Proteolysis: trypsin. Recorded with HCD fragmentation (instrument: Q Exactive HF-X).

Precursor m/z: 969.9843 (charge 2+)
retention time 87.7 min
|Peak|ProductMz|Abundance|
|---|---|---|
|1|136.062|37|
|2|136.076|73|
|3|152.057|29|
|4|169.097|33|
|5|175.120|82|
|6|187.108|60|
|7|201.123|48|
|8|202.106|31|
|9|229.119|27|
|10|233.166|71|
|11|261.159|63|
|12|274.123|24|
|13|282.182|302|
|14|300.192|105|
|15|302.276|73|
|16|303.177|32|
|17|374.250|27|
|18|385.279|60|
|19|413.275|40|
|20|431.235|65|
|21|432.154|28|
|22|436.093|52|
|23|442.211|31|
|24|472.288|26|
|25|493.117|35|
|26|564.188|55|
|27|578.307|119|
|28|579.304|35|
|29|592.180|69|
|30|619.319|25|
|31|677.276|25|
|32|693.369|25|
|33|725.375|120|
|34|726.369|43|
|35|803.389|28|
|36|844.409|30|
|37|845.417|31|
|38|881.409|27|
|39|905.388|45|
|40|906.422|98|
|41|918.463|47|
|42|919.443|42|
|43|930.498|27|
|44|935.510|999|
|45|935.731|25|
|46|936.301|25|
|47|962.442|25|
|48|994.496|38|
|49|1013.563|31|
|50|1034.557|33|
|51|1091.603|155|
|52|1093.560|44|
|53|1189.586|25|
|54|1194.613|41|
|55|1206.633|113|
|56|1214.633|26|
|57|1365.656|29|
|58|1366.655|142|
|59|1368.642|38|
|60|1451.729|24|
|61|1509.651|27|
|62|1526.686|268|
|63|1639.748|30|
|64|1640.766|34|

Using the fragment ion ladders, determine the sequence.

Precursor m/z = 969.9843, charge = 2+, neutral mass = 1937.954 Da.

y ladder as read from the C-terminus, with water plus a proton (19.018) as the base:
y1 175.120: +156.102 = R
y2 303.177: +128.057 = Q
y3 431.235: +128.058 = Q
y4 578.307: +147.072 = F
y5 725.375: +147.068 = F
y7 935.510: +210.135 = a gap, perhaps L/I + P
y ion 1091.603: +156.093 = a gap, perhaps R, or G + V
y ion 1206.633: +115.030 = D
y ion 1366.655: +160.022 = C(+57.02)
y ion 1526.686: +160.031 = C(+57.02)
From the last y ion to the whole peptide (MH+): 412.28 = a gap, not read here

The b series goes from the N-terminus, and its starting value is a proton (1.007):
b2 187.108: +186.101 = a gap, perhaps S + V
b3 300.192: +113.084 = L/I
b4 413.275: +113.083 = L/I
b ion 905.388: +492.113 = a gap, not read here

Joining the ladders at b 905.388 and y 1091.603: 57.02 = G
Joining the ladders at b 905.388 and y 935.510: 99.07 = V

Combined: [186.101 Da]LLC[Carbamidomethyl]C[Carbamidomethyl]DGV[210.135 Da]FFQQR. These steps give only the mass of each gap. Mass does not tell L from I, so L stands for either.

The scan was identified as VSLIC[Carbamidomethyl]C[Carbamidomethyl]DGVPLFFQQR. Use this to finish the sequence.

186.101 = VS (calculated 186.100)
210.135 = PL (calculated 210.137)
Calculated mass 1937.949 Da; observed 1937.954 Da.

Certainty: confident
Ion assignments: 935.51 = y7 | 282.18 = b3-H2O | 1526.69 = y12 | 1091.60 = y9 | 1366.66 = y11 | 725.38 = y5 | 578.31 = y4 | 1206.63 = y10 | 300.19 = b3 | 175.12 = y1 | 431.24 = y3 | 385.28 = a4 | 187.11 = b2 | 436.09 = int C[Carbamidomethyl]C[Carbamidomethyl]D | 201.12 = int SL | 905.39 = b8 | 413.28 = b4 | 493.12 = int C[Carbamidomethyl]C[Carbamidomethyl]DG | 169.10 = b2-H2O | 303.18 = y2 | 1639.75 = y13 | 432.15 = int C[Carbamidomethyl]DGV | 1509.65 = y12-NH3 | 1189.59 = y10-NH3 | 274.12 = int IC[Carbamidomethyl]
Apparently also in the isolation window: FIVEEGASLIFDM[Oxidation]PVTR (2+), giving 261.16 = b2 | 472.29 = y4 | 619.32 = y5 | 994.50 = y8 | 1194.61 = y10